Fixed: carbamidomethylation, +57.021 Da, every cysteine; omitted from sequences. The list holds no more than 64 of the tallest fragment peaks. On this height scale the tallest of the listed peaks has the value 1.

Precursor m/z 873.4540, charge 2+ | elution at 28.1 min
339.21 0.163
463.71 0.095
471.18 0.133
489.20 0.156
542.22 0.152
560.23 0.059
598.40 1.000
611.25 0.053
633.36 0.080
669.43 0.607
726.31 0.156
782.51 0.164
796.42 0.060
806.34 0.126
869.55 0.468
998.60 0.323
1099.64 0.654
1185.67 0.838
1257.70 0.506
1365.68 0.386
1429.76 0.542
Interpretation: ASASGDASTESIAPLQLK
Confidence in the match: very strong
Chemical formula: C73H124N20O29
Precursor error: +5.2 ppm
Intensity explained: 71%
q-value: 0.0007
Neutral mass: 1744.893 Da
Explained peaks: 471.18 = b6-H2O; 489.20 = b6; 542.22 = b7-H2O; 560.23 = b7; 598.40 = y5; 669.43 = y6; 782.51 = y7; 869.55 = y8; 998.60 = y9; 1099.64 = y10; 1257.70 = y12; 1429.76 = y14

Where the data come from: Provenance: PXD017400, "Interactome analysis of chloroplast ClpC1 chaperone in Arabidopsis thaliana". Organism(s): Arabidopsis thaliana. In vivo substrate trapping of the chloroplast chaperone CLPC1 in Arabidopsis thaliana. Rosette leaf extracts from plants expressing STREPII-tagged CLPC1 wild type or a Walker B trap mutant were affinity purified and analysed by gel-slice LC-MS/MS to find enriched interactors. Sample details: material: rosette leaf, StrepTactin affinity eluate. Enzymatic digestion was performed using trypsin. Analysis was carried out on Q Exactive.